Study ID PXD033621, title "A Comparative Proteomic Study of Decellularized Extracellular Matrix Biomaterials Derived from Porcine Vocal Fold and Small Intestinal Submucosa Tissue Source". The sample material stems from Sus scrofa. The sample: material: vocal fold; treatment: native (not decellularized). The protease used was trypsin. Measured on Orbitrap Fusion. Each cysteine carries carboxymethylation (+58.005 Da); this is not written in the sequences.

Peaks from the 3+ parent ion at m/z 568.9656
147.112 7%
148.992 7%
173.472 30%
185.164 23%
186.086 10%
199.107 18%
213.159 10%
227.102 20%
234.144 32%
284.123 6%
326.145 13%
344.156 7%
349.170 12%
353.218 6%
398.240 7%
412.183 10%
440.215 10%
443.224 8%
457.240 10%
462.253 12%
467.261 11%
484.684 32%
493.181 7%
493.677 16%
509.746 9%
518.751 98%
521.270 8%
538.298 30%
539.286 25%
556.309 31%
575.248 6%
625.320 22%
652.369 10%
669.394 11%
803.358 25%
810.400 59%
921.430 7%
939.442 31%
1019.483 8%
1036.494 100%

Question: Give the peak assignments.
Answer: y1 = 147.112; a2 = 185.164; NA internal = 186.086; PE-CO internal = 199.107; b2 = 213.159; PE internal = 227.102; y2 = 234.144; PEG internal = 284.123; NASA internal = 344.156; y3 = 349.170; b4 = 398.240; PEGQ internal = 412.183; y4 = 462.253; b5-H2O = 467.261; y9-H2O^2+ = 509.746; y9^2+ = 518.751; b6-H2O = 538.298; b6-NH3 = 539.286; b6 = 556.309; PEGQY internal = 575.248; y5 = 625.320; b7-NH3 = 652.369; b7 = 669.394; y7 = 810.400; y8-H2O = 921.430; y8 = 939.442; y9 = 1036.494

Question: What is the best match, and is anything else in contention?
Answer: VLNASAIPEGQYIDSK
ID confidence: firm, 99%

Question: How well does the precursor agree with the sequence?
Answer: Calculated m/z: 568.9649; error: +1.1 ppm.

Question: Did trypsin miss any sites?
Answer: The peptide contains none.

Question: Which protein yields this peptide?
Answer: Myosin-2 (MYH2, Q9TV63), residues 728 to 743 (other genes whose proteins hold it: 2).